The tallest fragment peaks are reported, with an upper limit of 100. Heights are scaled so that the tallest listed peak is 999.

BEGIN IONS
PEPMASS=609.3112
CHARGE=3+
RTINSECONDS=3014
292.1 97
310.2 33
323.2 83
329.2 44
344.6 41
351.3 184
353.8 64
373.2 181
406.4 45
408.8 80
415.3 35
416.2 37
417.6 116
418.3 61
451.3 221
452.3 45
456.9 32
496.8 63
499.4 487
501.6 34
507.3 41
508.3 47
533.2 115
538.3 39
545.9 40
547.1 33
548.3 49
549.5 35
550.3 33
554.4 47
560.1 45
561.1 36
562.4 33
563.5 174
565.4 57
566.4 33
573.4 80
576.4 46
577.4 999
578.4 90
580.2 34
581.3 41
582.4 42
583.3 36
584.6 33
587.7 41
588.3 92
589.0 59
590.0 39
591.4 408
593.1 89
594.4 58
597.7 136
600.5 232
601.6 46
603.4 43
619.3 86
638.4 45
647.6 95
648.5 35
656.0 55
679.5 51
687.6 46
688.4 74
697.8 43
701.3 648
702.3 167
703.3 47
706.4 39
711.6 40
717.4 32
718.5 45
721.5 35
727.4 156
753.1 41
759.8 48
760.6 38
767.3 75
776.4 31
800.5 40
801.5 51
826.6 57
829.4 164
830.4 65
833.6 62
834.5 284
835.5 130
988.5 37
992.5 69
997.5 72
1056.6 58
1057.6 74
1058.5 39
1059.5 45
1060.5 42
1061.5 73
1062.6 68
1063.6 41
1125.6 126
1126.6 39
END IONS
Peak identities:
* 701.3 = y6
* 499.4 = b7^2
* 591.4 = a4
* 834.5 = b6
* 351.3 = y6^2
* 373.2 = y3
* 563.5 = b8^2
* 702.3 = y6 M+1
* 829.4 = y7
* 727.4 = b11^2
* 835.5 = b6 M+1
* 1125.6 = b8
* 533.2 = y4
* 647.6 = b10^2
* 619.3 = b4
* 688.4 = b5-H2O
* 997.5 = b7
* 992.5 = y8
* 830.4 = y7 M+1
* 548.3 = b3
* 1126.6 = b8 M+1
* 706.4 = b5
Putative IDs:
- [TMTpro]-AATASQYQPAC[Carbamidomethyl]PTR 99%
PTMs: a TMTpro tag on the N-terminus and carbamidomethylation on C11
Calculated mass: 1824.9113 Da
Share of listed intensity explained: 42%
Observed mass: 1824.912 Da
Order not shown by the fragments: A1-T3, P9-A10, P12-R14

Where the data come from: The specimen is from Rattus norvegicus. Recorded for this sample: strain: Sprague Dawley; material: supraoptic nucleus (neuronal cell bodies); group: treatments mixed within TMT plex: control and 48 h water deprivation; fraction: 13. The protease here was trypsin. Setup: Orbitrap Fusion Lumos, CID. The fragment scans are low resolution (about ±0.5 m/z).